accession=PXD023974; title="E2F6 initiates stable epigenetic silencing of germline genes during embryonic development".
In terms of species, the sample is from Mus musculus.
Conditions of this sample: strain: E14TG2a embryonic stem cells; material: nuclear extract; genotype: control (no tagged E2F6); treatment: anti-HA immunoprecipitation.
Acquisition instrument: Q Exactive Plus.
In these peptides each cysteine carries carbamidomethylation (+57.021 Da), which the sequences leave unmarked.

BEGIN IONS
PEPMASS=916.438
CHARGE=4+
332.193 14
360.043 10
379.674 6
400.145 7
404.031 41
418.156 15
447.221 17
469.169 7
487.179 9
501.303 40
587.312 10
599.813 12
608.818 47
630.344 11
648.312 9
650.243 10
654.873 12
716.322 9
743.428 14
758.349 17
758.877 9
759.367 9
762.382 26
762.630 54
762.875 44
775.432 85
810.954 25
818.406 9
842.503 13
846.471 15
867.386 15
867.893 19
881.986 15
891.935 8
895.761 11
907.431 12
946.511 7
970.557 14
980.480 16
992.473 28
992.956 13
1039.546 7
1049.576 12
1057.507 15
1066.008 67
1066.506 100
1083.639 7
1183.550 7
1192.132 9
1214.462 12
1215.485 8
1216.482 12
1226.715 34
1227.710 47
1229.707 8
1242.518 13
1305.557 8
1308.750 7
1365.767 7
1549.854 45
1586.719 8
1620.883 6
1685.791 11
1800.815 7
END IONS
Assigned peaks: no assignments
Top candidate: no confident match